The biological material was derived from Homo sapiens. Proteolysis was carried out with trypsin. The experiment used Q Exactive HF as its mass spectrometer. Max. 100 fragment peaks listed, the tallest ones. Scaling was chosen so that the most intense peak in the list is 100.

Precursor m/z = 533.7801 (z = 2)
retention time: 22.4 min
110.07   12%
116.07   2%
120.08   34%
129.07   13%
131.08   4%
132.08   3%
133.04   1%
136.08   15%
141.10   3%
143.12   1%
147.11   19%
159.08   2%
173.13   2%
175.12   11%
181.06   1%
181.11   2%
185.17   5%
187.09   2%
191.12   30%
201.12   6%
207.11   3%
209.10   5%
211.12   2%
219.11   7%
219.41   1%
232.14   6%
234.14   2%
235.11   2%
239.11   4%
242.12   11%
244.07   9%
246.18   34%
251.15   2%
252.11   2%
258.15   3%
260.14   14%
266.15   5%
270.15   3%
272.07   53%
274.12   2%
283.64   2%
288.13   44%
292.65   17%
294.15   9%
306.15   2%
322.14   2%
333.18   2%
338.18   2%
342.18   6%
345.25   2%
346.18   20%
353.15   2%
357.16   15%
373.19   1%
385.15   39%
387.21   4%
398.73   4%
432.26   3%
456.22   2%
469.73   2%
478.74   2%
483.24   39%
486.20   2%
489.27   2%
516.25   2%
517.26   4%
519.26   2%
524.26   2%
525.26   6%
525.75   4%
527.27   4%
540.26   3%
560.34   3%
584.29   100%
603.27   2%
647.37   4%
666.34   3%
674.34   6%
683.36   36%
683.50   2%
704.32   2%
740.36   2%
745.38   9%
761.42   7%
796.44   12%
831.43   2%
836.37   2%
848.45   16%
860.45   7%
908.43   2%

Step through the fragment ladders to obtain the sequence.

The precursor is at m/z 533.7801, its charge is 2+, and its neutral mass is 1065.546 Da.

The y-ion series, read from the C-terminus, with a start of 19.018 (water plus a proton):
y1 147.11: +128.09 = K
y2 246.18: +99.07 = V
y3 345.25: +99.07 = V
y5 560.34: +215.09 = possibly N + T, or Q + S
y6 647.37: +87.03 = S
y7 761.42: +114.05 = N
y8 848.45: +87.03 = S
From the last y ion to the intact peptide (MH+): 218.10 = possibly A + F

Reading the b ions from the N-terminus, with a proton (1.007) as the start:
b2 219.11: +218.10 = possibly A + F
b3 306.15: +87.04 = S

These steps get as far as [218.10]SNS[215.09]VVK, leaving the gaps open.

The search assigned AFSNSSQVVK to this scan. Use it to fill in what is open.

218.10 = AF (calculated 218.106)
215.09 = SQ (calculated 215.091)
Whole peptide: calculated 1065.545 Da, measured 1065.546.

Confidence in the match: firm
Assignments:
120.08	imm(F)
147.11	y1
191.12	a2
219.11	b2
246.18	y2
288.13	b3-H2O
306.15	b3
345.25	y3
560.34	y5
647.37	y6
761.42	y7
831.43	y8-NH3
848.45	y8